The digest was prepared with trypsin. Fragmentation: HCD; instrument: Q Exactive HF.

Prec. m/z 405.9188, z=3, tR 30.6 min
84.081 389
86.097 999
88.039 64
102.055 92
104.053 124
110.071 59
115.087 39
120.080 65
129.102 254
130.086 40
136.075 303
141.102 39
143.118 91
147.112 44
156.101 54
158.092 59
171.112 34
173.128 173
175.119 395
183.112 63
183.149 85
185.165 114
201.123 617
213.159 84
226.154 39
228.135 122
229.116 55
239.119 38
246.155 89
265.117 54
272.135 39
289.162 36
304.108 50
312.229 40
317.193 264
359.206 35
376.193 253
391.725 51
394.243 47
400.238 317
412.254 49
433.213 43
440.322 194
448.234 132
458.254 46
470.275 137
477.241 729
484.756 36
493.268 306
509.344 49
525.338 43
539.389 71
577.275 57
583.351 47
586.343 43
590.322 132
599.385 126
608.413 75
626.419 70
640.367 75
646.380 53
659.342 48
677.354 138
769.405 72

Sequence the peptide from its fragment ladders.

The neutral mass calculated from the precursor m/z 405.9188 and charge 3+ is 1214.735 Da.

y series from the C-terminal end, starting value H2O + H+ (19.018):
y1 175.119: +156.101 = R
y2 289.162: +114.043 = N
y3 376.193: +87.031 = S
y4 477.241: +101.048 = T
y5 590.322: +113.081 = L/I
y6 677.354: +87.032 = S
The last y ion falls 538.39 short of MH+, which corresponds to a gap, not read here

b series, N-terminal residue first, counted from a proton (1.007):
b ion 440.322: +439.315 = a gap, not read here
b ion 539.389: +99.067 = V
b ion 626.419: +87.030 = S

That gives <gap 439.315>VSLTSNR; these steps do not settle the rest. L stands for leucine or isoleucine, which have the same mass.

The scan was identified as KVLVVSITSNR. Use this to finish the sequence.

439.315: KVLV, 439.316 by calculation
The peptide's calculated mass is 1214.735 Da.

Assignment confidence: confident, 99%
Interpreted peaks:
84.081	imm(K-NH3)
86.097	imm(L/I)
158.092	y1-NH3
173.128	int. SI-CO
175.119	y1
183.112	int. SI-H2O
185.165	int. VL-CO
201.123	int. SI
213.159	int. VL
272.135	y2-NH3
289.162	y2
312.229	int. VLV
376.193	y3
400.238	parent-NH3+++
440.322	b4
477.241	y4
539.389	b5
590.322	y5
608.413	b6-H2O
626.419	b6
659.342	y6-H2O
677.354	y6
Looks chimeric with: KPVSLDEMAAR, 3+, precursor 406.22. Ions: b2 226.154, y2 246.155, y3 317.193, b4 412.254, y4 448.234, b5 525.338, y5 577.275, b6 640.367, b7 769.405